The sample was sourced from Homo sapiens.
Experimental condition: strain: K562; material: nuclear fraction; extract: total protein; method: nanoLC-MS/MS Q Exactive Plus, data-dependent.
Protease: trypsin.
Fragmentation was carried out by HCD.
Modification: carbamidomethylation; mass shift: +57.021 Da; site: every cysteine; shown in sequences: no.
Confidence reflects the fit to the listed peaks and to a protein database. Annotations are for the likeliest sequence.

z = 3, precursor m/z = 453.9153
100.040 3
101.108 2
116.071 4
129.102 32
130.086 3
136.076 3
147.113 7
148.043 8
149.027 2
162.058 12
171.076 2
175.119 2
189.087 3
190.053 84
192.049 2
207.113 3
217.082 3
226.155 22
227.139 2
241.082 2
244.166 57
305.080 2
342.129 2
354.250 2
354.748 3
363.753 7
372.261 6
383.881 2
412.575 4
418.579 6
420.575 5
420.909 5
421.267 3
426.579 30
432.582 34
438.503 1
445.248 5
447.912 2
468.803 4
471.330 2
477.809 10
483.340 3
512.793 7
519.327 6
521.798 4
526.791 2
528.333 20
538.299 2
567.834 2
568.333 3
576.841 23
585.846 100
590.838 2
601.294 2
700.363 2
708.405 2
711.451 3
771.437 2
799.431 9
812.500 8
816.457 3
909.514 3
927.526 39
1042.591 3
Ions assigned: 147.113 is y1+ +K; 244.166 is y2+ +P; 372.261 is y3+ +K; 471.330 is y4+ +V; 363.753 is y6++ +RV; 421.267 is y7++ +D; 477.809 is y8++ +L; 528.333 is y9++ +T; 585.846 is y10++ +D; 190.053 is b1+ +[Acetyl]-M[Oxidation]; 305.080 is b2+ +D; 129.102 is y1-H2O+; 130.086 is y1-NH3+; 226.155 is y2-H2O+; 227.139 is y2-NH3+; 354.250 is y3-H2O+; 468.803 is y8-H2O++; 519.327 is y9-H2O++; 576.841 is y10-H2O++; 241.082 is b2-CH4SO+; 342.129 is b3-CH4SO+; 162.058 is a1+; 432.582 is p-CH4SO+++; 447.912 is p-H2O+++; 189.087 is internal DT-CO; 217.082 is internal DT; 483.340 is internal RVVK; 101.108 is imm. K
Leading candidate: [Acetyl]-M[Oxidation]DTLDRVVKPK
Assignment confidence: 0.99
PTMs: acetylation on the N-terminus and oxidation on M1 | Molecular formula: C58H102N16O19S | Precursor mass error: +0.9 ppm | Bond coverage: 9 of 10 | Protein: Ribosome production factor 2 homolog (RPF2, Q9H7B2) | Location: 1-11 | Species: Homo sapiens | Neutral mass: 1358.724 Da